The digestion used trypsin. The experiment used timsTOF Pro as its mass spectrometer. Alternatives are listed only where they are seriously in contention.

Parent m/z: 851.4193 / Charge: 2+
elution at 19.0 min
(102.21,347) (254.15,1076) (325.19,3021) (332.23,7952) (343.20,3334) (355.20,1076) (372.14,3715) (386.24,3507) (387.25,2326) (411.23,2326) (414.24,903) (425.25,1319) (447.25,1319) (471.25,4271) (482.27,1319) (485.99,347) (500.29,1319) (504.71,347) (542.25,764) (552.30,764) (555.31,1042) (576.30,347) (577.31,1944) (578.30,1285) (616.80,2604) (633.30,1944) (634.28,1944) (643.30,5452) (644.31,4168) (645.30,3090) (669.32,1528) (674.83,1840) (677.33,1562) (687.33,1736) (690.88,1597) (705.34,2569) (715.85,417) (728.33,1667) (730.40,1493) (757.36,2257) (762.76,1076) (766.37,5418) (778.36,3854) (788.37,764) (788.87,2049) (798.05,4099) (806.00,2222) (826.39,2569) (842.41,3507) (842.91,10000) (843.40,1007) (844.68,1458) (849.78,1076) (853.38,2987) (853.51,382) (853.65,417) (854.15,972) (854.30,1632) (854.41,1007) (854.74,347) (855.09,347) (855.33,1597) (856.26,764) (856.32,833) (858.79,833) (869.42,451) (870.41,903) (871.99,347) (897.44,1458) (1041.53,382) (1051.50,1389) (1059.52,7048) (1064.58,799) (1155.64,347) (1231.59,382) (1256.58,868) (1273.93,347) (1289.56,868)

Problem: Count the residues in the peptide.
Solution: It contains 17 residues.

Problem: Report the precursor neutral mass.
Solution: 1700.824 Da, from (m/z − 1.00728) × 2.

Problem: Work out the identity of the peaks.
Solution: y3 +GKK 332.23, y4 +D 447.25, y5 +E 576.30, y6 +E 705.34, y9 +PEK 1059.52, y11 +GD 1231.59, y14++ +AAG 715.85, y15++ +T 766.37, b4 343.20, b5 +A 414.24, b6 +G 471.25, b8 +GD 643.30, b16++ 778.36, y6-H2O 687.33, y9-H2O 1041.53, y15-H2O++ 757.36, b3-H2O 254.15, b4-H2O 325.19, a5 386.24, prec-H2O++ 842.41, prec-NH3++ 842.91, internal PEK 355.20

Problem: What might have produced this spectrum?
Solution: {"GITAAGGDPEKEEDGKK": 0.99}

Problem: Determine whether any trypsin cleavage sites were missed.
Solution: The peptide has 2, after K11 and K16.

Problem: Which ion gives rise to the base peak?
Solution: For m/z 842.91, the assignment is prec-NH3++: the whole peptide after loss of ammonia.

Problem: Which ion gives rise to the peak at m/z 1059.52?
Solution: The ion at m/z 1059.52 is y9, corresponding to the last 9 residues (PEKEEDGKK), charge 1+.

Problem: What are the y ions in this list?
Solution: y3, y4, y5, y6, y9, y11, y14 and y15.